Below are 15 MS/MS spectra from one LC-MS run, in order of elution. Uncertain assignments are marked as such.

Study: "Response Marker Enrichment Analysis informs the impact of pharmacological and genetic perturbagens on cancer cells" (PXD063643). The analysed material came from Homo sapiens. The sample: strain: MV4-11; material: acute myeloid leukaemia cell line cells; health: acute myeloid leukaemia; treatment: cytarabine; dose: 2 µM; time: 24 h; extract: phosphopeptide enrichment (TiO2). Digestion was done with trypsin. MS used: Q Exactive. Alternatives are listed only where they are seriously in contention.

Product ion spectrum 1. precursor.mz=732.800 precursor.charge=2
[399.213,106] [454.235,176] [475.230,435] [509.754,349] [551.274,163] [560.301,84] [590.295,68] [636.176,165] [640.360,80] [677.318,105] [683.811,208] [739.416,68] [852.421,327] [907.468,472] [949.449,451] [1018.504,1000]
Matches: {"SC[Carbamidomethyl]TPS[Phospho]PDQISHR": "probable"}
Chemical formula: C55H90N19O24PS
Explained intensity: 49%
Order not shown by the fragments: S1-S5, P6-D7, Q8-I9, S10-R12
Ion assignments:
ion	m/z
y9-H3PO4+	1018.504
y9-H3PO4++	509.754
y7+	852.421
parent-H3PO4++	683.811
y3+	399.213
y5+	640.360

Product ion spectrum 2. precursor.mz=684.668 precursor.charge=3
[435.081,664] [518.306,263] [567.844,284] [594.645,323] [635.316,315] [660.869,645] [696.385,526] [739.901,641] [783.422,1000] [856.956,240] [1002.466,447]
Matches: {"ATS[Phospho]FSSAGEVPKPRPPSTR": "uncertain", "AT[Phospho]SFSSAGEVPKPRPPSTR": "outside chance"}
Ion assignments (best match):
ion	m/z
y15++	783.422
y12++	660.869
y14++	739.901
y13++	696.385
y10++	567.844
y9++	518.306
y16++	856.956

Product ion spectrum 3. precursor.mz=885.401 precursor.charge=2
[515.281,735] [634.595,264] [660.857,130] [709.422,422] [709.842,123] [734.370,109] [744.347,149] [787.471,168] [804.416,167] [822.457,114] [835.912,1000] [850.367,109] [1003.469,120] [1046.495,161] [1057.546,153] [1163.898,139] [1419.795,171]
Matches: {"LAS[Phospho]PM[Oxidation]KPVPGT[Phospho]PPSSK": "probable"}
Chemical formula: C71H122N18O28P2S
Explained intensity: 36%
Order not shown by the fragments: L1-S3, P4-K6, P7-V8, P9-T11, P12-K16
Ion assignments:
ion	m/z
y5+	515.281
y10+	1046.495
y14-H3PO4++	744.347
y13-H3PO4++	660.857
y13++	709.842
b8-H3PO4+	822.457
y8+	850.367

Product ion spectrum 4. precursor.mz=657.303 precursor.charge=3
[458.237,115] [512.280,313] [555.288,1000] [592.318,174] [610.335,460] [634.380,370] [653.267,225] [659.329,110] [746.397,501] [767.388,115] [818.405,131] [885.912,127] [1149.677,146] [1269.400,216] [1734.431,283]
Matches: {"RTLS[Phospho]DPPS[Phospho]PLPHGPPNK": "outside chance", "RT[Phospho]LSDPPS[Phospho]PLPHGPPNK": "outside chance"}
Ion assignments (best match):
ion	m/z
b5-H3PO4+	555.288
y7+	746.397
y12-H3PO4++	610.335
y5+	512.280
b5+	653.267
y12++	659.329

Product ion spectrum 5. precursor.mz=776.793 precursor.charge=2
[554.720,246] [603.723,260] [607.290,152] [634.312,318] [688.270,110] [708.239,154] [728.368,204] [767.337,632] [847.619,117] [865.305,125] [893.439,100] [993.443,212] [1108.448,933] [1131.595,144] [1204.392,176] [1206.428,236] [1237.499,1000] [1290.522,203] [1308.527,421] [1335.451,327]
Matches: {"LTWHS[Phospho]C[Carbamidomethyl]PEDEAQ": "uncertain", "LT[Phospho]WHSC[Carbamidomethyl]PEDEAQ": "outside chance"}
Ion assignments (best match):
ion	m/z
b10-H3PO4+	1237.499
b9-H3PO4+	1108.448
b6-H3PO4+	767.337
b11-H3PO4+	1308.527
b10+	1335.451
b9++	603.723
b9-H3PO4++	554.720
b9+	1206.428
b8-H3PO4+	993.443
b5-H3PO4+	607.290
b6+	865.305
y6+	688.270

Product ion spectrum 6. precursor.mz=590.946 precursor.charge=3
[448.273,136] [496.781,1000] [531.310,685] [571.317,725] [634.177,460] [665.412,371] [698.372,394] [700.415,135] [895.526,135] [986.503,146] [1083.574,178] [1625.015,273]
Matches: {"NYGYNPS[Phospho]PVKPEGLR": "probable"}
Chemical formula: C76H116N21O26P
Explained intensity: 45%
Order not shown by the fragments: N1-S7, P8-K10, P11-R15
Ion assignments:
ion	m/z
y5+	571.317
y10-H3PO4++	531.310
y13-H3PO4++	698.372
y8++	448.273
y8+	895.526

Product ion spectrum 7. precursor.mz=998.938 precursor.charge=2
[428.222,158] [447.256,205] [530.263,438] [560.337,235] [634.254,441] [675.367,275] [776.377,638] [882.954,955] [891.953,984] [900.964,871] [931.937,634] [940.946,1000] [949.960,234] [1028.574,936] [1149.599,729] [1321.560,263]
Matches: {"YPSS[Phospho]ISSS[Phospho]PQKDLTQAK": "uncertain", "YPSSISS[Phospho]S[Phospho]PQKDLTQAK": "outside chance", "YPSSIS[Phospho]SS[Phospho]PQKDLTQAK": "outside chance", "YPS[Phospho]SISSS[Phospho]PQKDLTQAK": "outside chance"}
Ion assignments (best match):
ion	m/z
y9+	1028.574
y14-H3PO4++	776.377
b5-H3PO4+	530.263
y6+	675.367
y5+	560.337
parent-H3PO4++	949.960
y4+	447.256

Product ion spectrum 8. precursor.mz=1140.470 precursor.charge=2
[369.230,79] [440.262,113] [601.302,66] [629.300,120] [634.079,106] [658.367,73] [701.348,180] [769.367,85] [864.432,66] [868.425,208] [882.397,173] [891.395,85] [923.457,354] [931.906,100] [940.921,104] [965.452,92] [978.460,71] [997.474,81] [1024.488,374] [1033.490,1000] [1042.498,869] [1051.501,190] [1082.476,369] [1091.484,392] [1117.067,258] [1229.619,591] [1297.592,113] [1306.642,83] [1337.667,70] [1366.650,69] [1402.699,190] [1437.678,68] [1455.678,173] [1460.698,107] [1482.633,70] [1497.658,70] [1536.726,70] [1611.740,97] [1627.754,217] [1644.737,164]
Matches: {"HTFSGVAS[Phospho]VES[Phospho]SSGEAFHVGK": "outside chance", "HTFSGVAS[Phospho]VESSS[Phospho]GEAFHVGK": "outside chance", "HTFSGVAS[Phospho]VESS[Phospho]SGEAFHVGK": "outside chance", "HTFSGVASVES[Phospho]S[Phospho]SGEAFHVGK": "outside chance"}
Ion assignments (best match):
ion	m/z
parent-H3PO4++	1091.484
b9-H3PO4+	868.425
b6+	629.300
y4+	440.262
b8-H3PO4+	769.367
b10-H3PO4+	997.474
y6+	658.367
y14-H3PO4+	1482.633

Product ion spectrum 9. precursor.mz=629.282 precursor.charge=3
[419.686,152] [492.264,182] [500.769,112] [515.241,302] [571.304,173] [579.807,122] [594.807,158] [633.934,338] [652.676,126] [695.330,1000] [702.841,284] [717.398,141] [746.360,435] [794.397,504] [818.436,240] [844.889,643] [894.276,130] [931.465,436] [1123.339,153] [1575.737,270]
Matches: {"VGS[Phospho]ASSEGSIHVAMGNFR": "probable"}
Chemical formula: C75H121N24O29PS
Explained intensity: 59%
Order not shown by the fragments: V1-A4, S6-E7, G8-I10, A13-R18
Ion assignments:
ion	m/z
y6+	695.330
y17-H3PO4++	844.889
y7+	794.397
y8+	931.465
y14++	746.360
y13++	702.841
y11++	594.807

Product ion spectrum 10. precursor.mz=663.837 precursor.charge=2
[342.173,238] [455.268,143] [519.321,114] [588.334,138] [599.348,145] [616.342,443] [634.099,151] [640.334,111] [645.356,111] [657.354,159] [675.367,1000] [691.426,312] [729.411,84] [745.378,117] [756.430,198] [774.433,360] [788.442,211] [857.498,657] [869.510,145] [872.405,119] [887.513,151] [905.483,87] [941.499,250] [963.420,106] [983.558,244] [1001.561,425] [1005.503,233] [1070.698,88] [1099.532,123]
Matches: {"NLNLVSS[Phospho]TASIK": "uncertain", "NLNLVS[Phospho]STASIK": "outside chance", "NLNLVSSTAS[Phospho]IK": "outside chance", "NLNLVSST[Phospho]ASIK": "outside chance"}
Ion assignments (best match):
ion	m/z
y7-H3PO4+	675.367
y10-H3PO4+	1001.561
y8-H3PO4+	774.433
b3+	342.173
y9-H3PO4+	887.513
b4+	455.268
y6-H3PO4+	588.334
y10+	1099.532
y8+	872.405
y5+	519.321
b9-NH3+	963.420

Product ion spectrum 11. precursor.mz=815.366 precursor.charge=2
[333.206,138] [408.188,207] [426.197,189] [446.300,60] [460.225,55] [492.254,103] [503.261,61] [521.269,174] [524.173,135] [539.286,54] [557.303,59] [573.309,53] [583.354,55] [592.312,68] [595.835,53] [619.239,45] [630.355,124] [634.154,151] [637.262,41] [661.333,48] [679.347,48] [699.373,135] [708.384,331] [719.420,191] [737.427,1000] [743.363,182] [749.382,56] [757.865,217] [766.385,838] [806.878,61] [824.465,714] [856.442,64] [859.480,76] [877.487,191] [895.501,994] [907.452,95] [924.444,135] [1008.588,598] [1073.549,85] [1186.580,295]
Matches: {"SSS[Phospho]S[Phospho]LLASPGHISVK": "uncertain", "S[Phospho]SS[Phospho]SLLASPGHISVK": "outside chance", "SS[Phospho]S[Phospho]SLLASPGHISVK": "outside chance", "S[Phospho]S[Phospho]SSLLASPGHISVK": "outside chance"}
Ion assignments (best match):
ion	m/z
y7+	737.427
y9+	895.501
parent-H3PO4++	766.385
y8+	824.465
y10+	1008.588
y9-H2O+	877.487
y7-H2O+	719.420
b5-H3PO4+	524.173
PGHIS internal	492.254
y4+	446.300
y5+	583.354
y13-H3PO4++	679.347
b6-H3PO4+	637.262

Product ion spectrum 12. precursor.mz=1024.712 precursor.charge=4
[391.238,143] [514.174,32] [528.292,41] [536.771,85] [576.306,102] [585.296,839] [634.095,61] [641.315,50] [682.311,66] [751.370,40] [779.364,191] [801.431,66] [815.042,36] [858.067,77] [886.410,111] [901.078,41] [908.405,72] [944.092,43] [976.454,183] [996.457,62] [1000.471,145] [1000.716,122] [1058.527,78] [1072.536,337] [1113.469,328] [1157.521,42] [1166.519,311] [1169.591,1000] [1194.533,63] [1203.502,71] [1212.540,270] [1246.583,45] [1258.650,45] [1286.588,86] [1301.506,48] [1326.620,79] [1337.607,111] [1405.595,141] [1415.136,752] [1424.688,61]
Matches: {"[Gln->pyro-Glu]-QIAQSKEDDDVIVNKPHVS[Phospho]DEEEEEPPFYHHPFK": "uncertain"}
Ion assignments:
ion	m/z
y9+	1169.591
y9++	585.296
b25-H3PO4++	1415.136
y8+	1072.536
b10+	1113.469
y19-H3PO4++	1166.519
b11+	1212.540
PPFYHH internal	779.364
y3+	391.238
y8++	536.771
PFYHH internal	682.311
b11-H2O+	1194.533
b13+	1424.688
y4+	528.292

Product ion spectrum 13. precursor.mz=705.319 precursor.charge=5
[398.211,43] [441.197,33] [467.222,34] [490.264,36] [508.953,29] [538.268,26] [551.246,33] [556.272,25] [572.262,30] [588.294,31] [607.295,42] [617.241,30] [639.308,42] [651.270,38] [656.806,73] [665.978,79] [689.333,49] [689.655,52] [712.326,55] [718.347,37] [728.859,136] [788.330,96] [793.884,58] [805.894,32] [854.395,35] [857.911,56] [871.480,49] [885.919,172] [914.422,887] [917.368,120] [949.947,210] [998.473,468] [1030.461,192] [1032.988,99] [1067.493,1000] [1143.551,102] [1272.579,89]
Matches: {"STAPSAAASASASAAASS[Phospho]PAGGGAEALELLEHC[Carbamidomethyl]GVC[Carbamidomethyl]R": "uncertain", "STAPS[Phospho]AAASASASAAASSPAGGGAEALELLEHC[Carbamidomethyl]GVC[Carbamidomethyl]R": "outside chance", "S[Phospho]TAPSAAASASASAAASSPAGGGAEALELLEHC[Carbamidomethyl]GVC[Carbamidomethyl]R": "outside chance", "ST[Phospho]APSAAASASASAAASSPAGGGAEALELLEHC[Carbamidomethyl]GVC[Carbamidomethyl]R": "outside chance"}
Ion assignments (best match):
ion	m/z
y17++	914.422
y19++	998.473
y18++	949.947
y8+	1030.461
y16++	885.919
y12++	728.859
y7+	917.368
y9+	1143.551
y20-H3PO4++	1032.988
y6+	788.330
y10+	1272.579
y19+++	665.978
b8-H2O+	639.308
y5+	651.270
y9++	572.262

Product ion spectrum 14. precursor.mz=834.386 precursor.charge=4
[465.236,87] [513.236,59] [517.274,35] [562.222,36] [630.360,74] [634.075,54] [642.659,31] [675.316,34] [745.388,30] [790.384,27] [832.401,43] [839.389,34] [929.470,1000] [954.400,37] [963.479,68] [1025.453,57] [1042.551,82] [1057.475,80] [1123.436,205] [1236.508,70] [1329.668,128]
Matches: {"S[Phospho]PGKAEAESDALPDDTVIESEALPSDIAAEAR": "favoured", "SPGKAEAES[Phospho]DALPDDTVIESEALPSDIAAEAR": "outside chance"}
Ion assignments (best match):
ion	m/z
y9+	929.470
b11+	1123.436
y13+	1329.668
y9++	465.236
y10+	1042.551
y6+	630.360
b12+	1236.508
b11-H3PO4++	513.236
b11-H3PO4+	1025.453
b11++	562.222
y5+	517.274
b9-H3PO4+	839.389
y7+	745.388

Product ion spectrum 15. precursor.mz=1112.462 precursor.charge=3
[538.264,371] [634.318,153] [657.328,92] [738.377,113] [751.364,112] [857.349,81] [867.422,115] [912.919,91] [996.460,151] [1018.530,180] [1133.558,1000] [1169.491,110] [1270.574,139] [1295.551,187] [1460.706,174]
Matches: {"RYGLLANTEDPTEMAS[Phospho]LDS[Phospho]DEETVFESR": "favoured", "RYGLLANTEDPT[Phospho]EMASLDS[Phospho]DEETVFESR": "outside chance"}
Ion assignments (best match):
ion	m/z
b10+	1133.558
y4+	538.264
y11-H3PO4+	1295.551
b9+	1018.530
b13+	1460.706
y8+	996.460
y7+	867.422
y6+	738.377
b12-H2O++	657.328